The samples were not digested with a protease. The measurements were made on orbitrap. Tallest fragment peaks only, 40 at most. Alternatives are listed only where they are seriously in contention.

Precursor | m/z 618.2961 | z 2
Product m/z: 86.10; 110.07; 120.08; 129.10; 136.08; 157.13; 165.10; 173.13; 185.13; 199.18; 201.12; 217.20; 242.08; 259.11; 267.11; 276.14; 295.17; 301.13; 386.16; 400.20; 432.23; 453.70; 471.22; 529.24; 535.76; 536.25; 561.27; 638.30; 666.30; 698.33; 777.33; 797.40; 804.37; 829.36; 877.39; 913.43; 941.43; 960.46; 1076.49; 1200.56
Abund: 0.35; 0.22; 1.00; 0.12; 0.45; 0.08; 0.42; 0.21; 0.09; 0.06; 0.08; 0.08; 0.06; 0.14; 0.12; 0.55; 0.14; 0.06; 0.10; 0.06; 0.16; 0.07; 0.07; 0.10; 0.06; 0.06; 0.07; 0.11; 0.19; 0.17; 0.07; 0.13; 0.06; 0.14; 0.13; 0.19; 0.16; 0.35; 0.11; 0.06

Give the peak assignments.
295.17 y2+; 432.23 y3+; 561.27 y4+; 698.33 y5+; 797.40 y6+; 960.46 y7+; 276.14 b2+; 804.37 b6+; 941.43 b7+; 471.22 b7++; 535.76 y8-H2O++; 536.25 y8-NH3++; 259.11 b2-NH3+; 913.43 a7+; 267.11 internal HE; 301.13 internal HY; 400.20 internal YVH; 529.24 internal YVHE; 86.10 imm(L/I); 110.07 imm(H); 120.08 imm(F); 136.08 imm(Y)

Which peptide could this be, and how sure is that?
FQYVHEHYL
Reliability: high

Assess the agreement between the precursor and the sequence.
The calculated value is m/z 618.2958, and the resulting error is +0.4 ppm.

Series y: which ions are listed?
y2, y3, y4, y5, y6 and y7.

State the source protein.
Glycoprotein-N-acetylgalactosamine 3-beta-galactosyltransferase 1 (C1GALT1, Q9NS00), residues 151 to 159.